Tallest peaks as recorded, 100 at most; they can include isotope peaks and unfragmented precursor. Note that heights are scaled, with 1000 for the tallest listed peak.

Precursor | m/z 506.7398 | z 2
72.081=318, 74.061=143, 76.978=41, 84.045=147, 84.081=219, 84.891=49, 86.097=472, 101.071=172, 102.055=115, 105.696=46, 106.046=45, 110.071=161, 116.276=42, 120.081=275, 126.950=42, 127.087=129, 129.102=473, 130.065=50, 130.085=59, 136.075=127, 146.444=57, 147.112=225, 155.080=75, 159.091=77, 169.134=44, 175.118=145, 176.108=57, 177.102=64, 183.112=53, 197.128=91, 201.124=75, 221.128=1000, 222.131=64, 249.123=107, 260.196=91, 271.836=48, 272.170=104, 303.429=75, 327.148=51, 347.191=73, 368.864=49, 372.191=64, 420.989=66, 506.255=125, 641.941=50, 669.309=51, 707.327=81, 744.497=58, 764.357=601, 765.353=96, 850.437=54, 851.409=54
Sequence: TFGSSWAEK 99%
Mods: none | Cleavages seen: 4 of 8 | Organism: Bacillus atrophaeus | Precursor neutral mass: 1011.465 Da | Order not shown by the fragments: T1-F2, S4-W6, A7-E8
Annotated peaks: {"147.11": "y1", "347.19": "y3", "707.33": "y6", "764.36": "y7", "249.12": "b2", "129.10": "y1-H2O", "130.09": "y1-NH3", "74.06": "a1", "221.13": "a2", "84.05": "imm. E-H2O", "84.08": "imm. K-NH3", "102.06": "imm. E", "120.08": "imm. F", "159.09": "imm. W", "222.13": "a2 isotope"}

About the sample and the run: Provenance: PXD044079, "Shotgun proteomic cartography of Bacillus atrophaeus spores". Material from Bacillus atrophaeus ATCC 9372 was analysed. Sample conditions: strain: ATCC 9372; material: spores; extract: SDS-PAGE single band, trypsin digest. The digest was prepared with trypsin. The measurements were made on Q Exactive HF.